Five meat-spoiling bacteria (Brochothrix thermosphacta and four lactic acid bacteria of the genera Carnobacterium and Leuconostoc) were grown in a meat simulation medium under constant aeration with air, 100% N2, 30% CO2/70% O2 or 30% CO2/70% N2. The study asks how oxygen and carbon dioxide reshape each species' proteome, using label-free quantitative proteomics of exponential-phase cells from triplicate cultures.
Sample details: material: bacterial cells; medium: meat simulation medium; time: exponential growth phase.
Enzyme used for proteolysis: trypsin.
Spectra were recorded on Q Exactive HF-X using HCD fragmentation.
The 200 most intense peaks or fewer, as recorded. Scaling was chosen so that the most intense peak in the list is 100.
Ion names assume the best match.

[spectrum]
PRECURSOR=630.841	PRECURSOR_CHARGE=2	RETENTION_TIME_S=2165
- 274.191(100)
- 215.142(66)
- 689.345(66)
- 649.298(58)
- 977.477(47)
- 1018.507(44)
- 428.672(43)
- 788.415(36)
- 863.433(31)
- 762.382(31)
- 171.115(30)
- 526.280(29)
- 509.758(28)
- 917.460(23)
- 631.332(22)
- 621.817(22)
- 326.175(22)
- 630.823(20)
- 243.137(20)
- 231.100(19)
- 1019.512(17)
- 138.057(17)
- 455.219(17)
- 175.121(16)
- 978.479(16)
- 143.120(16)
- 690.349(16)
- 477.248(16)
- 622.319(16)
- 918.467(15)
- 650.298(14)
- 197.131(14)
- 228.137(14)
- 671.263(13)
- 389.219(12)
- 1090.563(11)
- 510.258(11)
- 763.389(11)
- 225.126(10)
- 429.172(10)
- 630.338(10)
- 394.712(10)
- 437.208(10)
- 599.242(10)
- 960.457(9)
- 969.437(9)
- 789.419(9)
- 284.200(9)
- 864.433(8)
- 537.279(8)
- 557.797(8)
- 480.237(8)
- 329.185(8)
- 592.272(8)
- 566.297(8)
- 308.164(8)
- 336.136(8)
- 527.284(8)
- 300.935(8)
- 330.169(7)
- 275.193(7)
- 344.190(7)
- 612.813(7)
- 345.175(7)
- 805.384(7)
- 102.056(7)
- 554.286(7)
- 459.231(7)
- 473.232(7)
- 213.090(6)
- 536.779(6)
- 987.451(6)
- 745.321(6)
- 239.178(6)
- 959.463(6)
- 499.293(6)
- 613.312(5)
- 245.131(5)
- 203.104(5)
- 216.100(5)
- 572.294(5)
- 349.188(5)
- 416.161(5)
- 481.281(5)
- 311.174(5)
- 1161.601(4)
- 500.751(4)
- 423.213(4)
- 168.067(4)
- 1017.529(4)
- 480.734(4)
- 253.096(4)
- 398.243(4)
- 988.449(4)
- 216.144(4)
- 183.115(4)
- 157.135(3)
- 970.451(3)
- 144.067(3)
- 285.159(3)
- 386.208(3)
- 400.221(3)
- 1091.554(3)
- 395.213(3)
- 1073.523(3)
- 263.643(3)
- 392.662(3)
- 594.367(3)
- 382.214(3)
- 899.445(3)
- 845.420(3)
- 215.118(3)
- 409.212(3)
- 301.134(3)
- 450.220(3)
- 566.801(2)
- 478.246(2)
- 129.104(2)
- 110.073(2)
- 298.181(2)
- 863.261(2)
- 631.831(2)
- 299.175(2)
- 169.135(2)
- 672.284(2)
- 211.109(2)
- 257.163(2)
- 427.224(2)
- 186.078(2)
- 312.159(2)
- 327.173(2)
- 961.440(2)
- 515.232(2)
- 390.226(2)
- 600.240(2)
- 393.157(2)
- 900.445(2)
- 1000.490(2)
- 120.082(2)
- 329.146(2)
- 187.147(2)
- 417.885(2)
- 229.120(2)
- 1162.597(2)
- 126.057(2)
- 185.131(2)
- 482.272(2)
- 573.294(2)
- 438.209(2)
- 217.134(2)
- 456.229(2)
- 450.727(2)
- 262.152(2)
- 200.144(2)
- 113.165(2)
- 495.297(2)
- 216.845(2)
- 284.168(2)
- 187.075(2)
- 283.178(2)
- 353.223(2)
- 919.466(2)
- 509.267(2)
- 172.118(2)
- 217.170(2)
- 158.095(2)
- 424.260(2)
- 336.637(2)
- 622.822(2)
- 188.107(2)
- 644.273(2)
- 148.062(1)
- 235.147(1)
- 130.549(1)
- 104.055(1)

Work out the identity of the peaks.
175.121,y1
262.152,y2
349.188,y3
477.248,y4
592.272,y5
649.298,y6
762.382,y7
863.433,y8
977.477,y9
1090.563,y10
1161.601,y11
171.115,b2
284.200,b3
398.243,b4
499.293,b5
158.095,y1-NH3
845.420,y8-H2O
423.213,y8-H2O(2+)
959.463,y9-H2O
960.457,y9-NH3
480.237,y9-H2O(2+)
536.779,y10-H2O(2+)
572.294,y11-H2O(2+)
481.281,b5-H2O
594.367,b6-H2O
143.120,a2
299.175,int(AIN)
311.174,int(INT-H2O)
329.185,int(INT)
386.208,int(NTLG)
400.221,int(AINT)
172.118,b2 isotope
478.246,y4 isotope
650.298,y6 isotope
763.389,y7 isotope
864.433,y8 isotope
978.479,y9 isotope
1162.597,y11 isotope

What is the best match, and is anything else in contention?
VAINTLGDQSSR (very high)
Probable co-eluting peptide: ELTEVYHDVR (2+), giving b2 243.137, y2 274.191, y3 389.219, b4 473.232, y4 526.280, y5 689.345, y6 788.415, y7 917.460, b8 987.451, y8 1018.507